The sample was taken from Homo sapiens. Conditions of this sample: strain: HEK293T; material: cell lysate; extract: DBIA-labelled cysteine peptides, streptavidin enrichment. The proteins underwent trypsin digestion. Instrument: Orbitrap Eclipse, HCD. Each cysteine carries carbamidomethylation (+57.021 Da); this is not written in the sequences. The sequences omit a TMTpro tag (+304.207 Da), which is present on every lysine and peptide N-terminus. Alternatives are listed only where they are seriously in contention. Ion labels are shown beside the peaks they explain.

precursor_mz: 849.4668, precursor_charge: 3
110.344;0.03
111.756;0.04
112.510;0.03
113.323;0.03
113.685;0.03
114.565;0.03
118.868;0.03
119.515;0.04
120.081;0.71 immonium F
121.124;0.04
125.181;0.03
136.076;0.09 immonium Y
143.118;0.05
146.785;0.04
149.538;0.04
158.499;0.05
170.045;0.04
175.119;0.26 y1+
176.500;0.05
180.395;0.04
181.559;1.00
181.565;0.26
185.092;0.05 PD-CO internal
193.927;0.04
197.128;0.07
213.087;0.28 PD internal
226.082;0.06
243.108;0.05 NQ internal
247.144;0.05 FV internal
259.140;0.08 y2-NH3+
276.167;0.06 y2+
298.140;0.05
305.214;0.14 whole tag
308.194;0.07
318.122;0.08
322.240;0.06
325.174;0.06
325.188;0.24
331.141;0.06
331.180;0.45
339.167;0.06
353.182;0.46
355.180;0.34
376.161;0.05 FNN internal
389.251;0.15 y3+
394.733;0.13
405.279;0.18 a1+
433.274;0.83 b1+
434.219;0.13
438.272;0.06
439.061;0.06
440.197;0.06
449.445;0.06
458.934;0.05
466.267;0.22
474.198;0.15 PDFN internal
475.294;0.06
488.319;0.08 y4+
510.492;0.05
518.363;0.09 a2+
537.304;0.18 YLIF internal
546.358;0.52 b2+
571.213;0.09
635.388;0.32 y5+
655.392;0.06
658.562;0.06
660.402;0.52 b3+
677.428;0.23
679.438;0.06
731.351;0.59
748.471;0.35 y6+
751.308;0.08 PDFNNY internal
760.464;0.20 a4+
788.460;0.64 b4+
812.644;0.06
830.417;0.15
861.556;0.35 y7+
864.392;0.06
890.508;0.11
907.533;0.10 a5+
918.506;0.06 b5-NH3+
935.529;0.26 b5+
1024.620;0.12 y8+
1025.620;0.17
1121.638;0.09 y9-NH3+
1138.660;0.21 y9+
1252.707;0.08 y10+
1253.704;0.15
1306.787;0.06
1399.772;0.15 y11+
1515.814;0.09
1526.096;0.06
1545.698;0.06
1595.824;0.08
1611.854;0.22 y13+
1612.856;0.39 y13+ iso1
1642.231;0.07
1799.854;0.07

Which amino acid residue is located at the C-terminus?
Arginine, written R.

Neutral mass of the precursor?
Result 2545.379 Da; calc: (m/z − 1.00728) × 3.

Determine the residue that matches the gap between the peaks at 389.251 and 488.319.
The gap equals 99.068 and corresponds to valine (V), which has a residue mass of 99.068.

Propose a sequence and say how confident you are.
{"QLNQFPDFNNYLIFVLTR": 0.99}